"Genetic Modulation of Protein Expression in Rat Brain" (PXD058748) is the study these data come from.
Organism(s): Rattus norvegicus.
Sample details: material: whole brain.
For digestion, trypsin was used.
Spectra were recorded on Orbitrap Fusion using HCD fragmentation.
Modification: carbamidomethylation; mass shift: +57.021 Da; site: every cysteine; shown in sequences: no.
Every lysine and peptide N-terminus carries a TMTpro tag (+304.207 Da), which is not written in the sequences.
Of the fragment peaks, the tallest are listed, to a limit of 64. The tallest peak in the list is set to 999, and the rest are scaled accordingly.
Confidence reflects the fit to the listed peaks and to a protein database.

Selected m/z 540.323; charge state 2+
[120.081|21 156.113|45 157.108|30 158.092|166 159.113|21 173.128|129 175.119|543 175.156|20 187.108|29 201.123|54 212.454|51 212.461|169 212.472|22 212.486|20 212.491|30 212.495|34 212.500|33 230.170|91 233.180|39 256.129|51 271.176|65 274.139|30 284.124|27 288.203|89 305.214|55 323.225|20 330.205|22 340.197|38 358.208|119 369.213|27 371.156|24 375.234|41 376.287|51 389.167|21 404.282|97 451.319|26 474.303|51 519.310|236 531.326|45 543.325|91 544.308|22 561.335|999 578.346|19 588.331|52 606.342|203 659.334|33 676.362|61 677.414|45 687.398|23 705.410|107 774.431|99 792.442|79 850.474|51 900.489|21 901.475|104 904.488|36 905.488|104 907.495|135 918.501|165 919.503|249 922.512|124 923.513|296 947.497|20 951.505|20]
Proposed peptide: VDSVSLR
Certainty: 99%
Also possible: nothing close
Modifications: only the fixed ones | Protein match: G protein-regulated inducer of neurite outgrowth 1 (Gprin1, A0A8I6AJM0)
Marked peaks: 175.119 (y1), 288.203 (y2), 375.234 (y3), 474.303 (y4), 561.335 (y5), 676.362 (y6), 404.282 (b1), 519.310 (b2), 606.342 (b3), 705.410 (b4), 792.442 (b5), 157.108 (y1-H2O), 158.092 (y1-NH3), 271.176 (y2-NH3), 358.208 (y3-NH3), 543.325 (y5-H2O), 544.308 (y5-NH3), 659.334 (y6-NH3), 588.331 (b3-H2O), 687.398 (b4-H2O), 774.431 (b5-H2O), 376.287 (a1), 578.346 (a3), 677.414 (a4), 159.113 (int. SV-CO), 173.128 (int. SL-CO), 187.108 (int. SV), 201.123 (int. SL), 256.129 (int. SVS-H2O), 274.139 (int. SVS), 389.167 (int. DSVS), 305.214 (tag ion)